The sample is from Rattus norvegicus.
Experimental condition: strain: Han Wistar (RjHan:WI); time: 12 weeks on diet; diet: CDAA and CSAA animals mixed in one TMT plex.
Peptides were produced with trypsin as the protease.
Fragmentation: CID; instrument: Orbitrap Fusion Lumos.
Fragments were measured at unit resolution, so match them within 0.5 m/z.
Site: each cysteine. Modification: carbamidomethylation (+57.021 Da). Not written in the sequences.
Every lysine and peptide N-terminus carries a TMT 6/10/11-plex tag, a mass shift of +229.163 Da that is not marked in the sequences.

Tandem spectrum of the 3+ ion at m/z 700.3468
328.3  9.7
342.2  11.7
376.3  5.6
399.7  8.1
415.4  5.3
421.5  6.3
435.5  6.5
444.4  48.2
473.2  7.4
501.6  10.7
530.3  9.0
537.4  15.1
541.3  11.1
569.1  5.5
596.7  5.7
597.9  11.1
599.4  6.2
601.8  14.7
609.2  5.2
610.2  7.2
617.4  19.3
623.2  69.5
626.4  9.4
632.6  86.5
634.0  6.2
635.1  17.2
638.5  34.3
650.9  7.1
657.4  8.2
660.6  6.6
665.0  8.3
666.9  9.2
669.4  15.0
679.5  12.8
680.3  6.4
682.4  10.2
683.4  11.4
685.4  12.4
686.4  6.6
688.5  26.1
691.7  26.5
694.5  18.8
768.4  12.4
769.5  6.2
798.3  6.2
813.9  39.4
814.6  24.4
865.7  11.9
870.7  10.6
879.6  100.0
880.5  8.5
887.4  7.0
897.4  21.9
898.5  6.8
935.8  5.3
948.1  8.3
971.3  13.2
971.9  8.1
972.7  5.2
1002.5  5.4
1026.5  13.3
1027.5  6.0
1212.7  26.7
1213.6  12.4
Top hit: YFEVEEADGKMHW, 0.99
Elemental formula: C91[13C]8H141N19[15N]2O27S; Bond coverage: 9 of 12
Ions assigned: 342.2 -> y(2), 444.4 -> y(5) 2+, 473.2 -> y(3), 537.4 -> y(7) 2+, 597.9 -> b(8)-H2O 2+, 601.8 -> y(8) 2+, 626.4 -> b(9)-H2O 2+ or b(12)-H2O 3+, 632.6 -> b(12) 3+, 657.4 -> y(9)-H2O 2+, 669.4 -> b(3), 694.5 -> parent-H2O 3+, 768.4 -> b(4), 769.5 -> b(4) 13C, 813.9 -> b(10) 2+, 879.6 -> b(11) 2+, 887.4 -> y(5), 897.4 -> b(5), 898.5 -> b(5) 13C, 948.1 -> b(12) 2+, 1002.5 -> y(6), 1026.5 -> b(6), 1027.5 -> b(6) 13C, 1212.7 -> b(8), 1213.6 -> b(8) 13C